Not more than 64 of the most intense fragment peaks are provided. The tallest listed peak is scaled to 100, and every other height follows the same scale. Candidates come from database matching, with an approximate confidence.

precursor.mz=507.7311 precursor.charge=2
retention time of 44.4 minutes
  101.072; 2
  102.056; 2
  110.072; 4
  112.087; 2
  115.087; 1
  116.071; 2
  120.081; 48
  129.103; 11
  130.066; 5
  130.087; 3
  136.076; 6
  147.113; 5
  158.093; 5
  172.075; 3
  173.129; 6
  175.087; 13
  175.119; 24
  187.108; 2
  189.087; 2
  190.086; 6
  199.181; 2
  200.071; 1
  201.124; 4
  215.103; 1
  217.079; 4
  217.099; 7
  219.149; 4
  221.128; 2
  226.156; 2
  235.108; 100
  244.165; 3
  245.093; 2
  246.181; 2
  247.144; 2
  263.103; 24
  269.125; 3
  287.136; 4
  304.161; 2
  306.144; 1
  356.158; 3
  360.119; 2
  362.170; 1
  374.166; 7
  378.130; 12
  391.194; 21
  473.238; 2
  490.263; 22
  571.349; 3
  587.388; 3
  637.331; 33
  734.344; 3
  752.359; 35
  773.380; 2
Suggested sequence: DFDFVSER - 99%
Calculated monoisotopic mass: 1013.4454 Da | Bond coverage: 6 of 7 | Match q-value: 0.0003 | Organism: Homo sapiens | Measured neutral mass: 1013.448 Da
Ion assignments: 102.056 (imm(E)), 112.087 (imm(R-NH3)), 120.081 (imm(F)), 158.093 (y1-NH3), 175.119 (y1), 187.108 (VS internal), 219.149 (FV-CO internal), 235.108 (a2), 245.093 (b2-H2O), 247.144 (FV internal), 263.103 (b2), 287.136 (y2-NH3), 304.161 (y2), 360.119 (b3-H2O), 362.170 (DFV internal), 374.166 (y3-NH3), 378.130 (b3), 391.194 (y3), 473.238 (y4-NH3), 490.263 (y4), 637.331 (y5), 734.344 (y6-H2O), 752.359 (y6)

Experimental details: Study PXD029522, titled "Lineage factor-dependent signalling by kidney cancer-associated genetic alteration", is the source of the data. Organism(s): Homo sapiens. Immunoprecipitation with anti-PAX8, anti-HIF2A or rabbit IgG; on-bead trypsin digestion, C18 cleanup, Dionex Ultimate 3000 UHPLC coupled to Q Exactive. Protein cleavage by trypsin. The instrument was Q Exactive, and the fragmentation method was HCD.